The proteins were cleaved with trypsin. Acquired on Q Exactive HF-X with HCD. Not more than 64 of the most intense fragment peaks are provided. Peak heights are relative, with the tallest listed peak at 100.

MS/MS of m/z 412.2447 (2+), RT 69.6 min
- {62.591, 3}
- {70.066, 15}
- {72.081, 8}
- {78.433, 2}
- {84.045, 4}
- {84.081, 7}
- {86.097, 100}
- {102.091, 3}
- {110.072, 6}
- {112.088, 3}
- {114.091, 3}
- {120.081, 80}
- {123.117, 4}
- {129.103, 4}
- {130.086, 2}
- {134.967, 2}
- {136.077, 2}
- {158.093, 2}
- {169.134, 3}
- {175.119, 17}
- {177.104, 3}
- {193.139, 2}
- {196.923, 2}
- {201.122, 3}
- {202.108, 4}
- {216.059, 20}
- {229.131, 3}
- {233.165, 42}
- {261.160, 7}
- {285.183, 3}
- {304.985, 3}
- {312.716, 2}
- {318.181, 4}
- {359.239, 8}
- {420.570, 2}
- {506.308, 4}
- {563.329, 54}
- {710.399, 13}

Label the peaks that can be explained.
y1 175.119; y3 359.239; y4 506.308; y5 563.329; y6 710.399; b2 261.160; b3 318.181; y1-NH3 158.093; y2-NH3 229.131; a2 233.165; immonium L/I 86.097; immonium R-NH3 112.088; immonium F 120.081

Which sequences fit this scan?
LFGFIAR (very strong)

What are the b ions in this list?
b2 and b3.

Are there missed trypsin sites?
No site was missed.

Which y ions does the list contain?
y1, y3, y4, y5 and y6.